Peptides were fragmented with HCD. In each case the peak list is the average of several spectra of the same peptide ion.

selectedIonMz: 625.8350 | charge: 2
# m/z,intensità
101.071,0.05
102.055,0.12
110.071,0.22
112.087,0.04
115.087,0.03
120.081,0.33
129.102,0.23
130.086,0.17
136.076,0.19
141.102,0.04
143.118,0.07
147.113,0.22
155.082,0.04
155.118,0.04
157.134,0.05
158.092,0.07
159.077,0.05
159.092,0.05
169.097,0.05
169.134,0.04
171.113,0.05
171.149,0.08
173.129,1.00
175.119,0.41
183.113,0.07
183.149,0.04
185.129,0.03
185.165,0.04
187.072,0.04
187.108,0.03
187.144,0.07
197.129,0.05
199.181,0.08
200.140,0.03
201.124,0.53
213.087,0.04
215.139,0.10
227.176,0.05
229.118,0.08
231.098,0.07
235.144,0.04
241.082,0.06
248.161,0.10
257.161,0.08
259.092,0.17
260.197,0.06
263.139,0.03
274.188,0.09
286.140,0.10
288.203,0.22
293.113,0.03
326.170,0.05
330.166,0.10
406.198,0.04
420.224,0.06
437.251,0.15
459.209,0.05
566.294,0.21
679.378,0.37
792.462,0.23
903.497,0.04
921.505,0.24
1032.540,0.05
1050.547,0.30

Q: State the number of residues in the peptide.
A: Residue count: 10.

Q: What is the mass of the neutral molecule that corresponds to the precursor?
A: 1249.655 Da; that is (m/z − 1.00728) times 2.

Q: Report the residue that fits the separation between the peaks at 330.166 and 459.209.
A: The gap comes to 129.043. The residue that fits is glutamate (E), residue mass 129.043.

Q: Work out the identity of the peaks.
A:
175.119: y1
274.188: y2
437.251: y3
566.294: y4
679.378: y5
792.462: y6
921.505: y7
1050.547: y8
201.124: b2
330.166: b3
459.209: b4
158.092: y1-NH3
257.161: y2-NH3
420.224: y3-NH3
903.497: y7-H2O
1032.540: y8-H2O
183.113: b2-H2O
173.129: a2
199.181: int(II-CO)
227.176: int(II)
231.098: int(EE-CO)
235.144: int(YV-CO)
241.082: int(EE-H2O)
259.092: int(EE)
263.139: int(YV)
293.113: int(EY)
406.198: int(IEY)
102.055: immonium E
112.087: immonium R-NH3
136.076: immonium Y

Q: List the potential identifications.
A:
1. SLEEIIEYVR - 0.99

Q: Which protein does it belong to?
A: UPF0149 protein YgfB (ygfB, P0A8C4), residues 157 to 166.

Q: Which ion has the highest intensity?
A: m/z 173.129 corresponds to a2, i.e. the first 2 residues (SL), charge 1+, minus CO.